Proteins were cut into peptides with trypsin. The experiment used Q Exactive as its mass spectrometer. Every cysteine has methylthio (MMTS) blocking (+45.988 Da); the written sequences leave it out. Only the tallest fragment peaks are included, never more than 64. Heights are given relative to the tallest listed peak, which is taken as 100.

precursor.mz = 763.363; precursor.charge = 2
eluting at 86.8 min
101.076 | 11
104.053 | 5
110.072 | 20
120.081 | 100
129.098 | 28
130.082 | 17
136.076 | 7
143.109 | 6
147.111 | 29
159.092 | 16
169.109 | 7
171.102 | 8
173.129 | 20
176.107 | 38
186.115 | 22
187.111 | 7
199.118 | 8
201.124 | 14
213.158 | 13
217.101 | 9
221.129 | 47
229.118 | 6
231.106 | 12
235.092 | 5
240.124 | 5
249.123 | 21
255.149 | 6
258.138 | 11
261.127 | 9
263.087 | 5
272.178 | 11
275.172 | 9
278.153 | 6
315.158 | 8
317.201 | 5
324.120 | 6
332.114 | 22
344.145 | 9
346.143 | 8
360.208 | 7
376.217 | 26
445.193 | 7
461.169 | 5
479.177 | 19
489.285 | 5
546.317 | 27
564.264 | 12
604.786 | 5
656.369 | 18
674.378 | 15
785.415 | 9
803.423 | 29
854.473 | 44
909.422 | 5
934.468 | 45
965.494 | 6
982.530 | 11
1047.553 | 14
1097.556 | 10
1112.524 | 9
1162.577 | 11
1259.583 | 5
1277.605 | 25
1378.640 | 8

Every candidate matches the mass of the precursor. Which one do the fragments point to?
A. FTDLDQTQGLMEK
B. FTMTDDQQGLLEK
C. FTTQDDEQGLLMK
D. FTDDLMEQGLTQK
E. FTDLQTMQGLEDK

Chosen: D (FTDDLMEQGLTQK). Number of matched b and y ions: 6 for A, 4 for B, 5 for C, 13 for D and 5 for E.

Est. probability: 99%
Interpreted peaks: 147.111 = y1, 275.172 = y2, 376.217 = y3, 546.317 = y5, 674.378 = y6, 803.423 = y7, 934.468 = y8, 1047.553 = y9, 1162.577 = y10, 1277.605 = y11, 1378.640 = y12, 249.123 = b2, 479.177 = b4, 656.369 = y6-H2O, 785.415 = y7-H2O, 1259.583 = y11-H2O, 346.143 = b3-H2O, 461.169 = b4-H2O, 221.129 = a2, 201.124 = int(DL-CO), 229.118 = int(DL), 344.145 = int(DDL), 445.193 = int(TDDL), 104.053 = immonium M, 120.081 = immonium F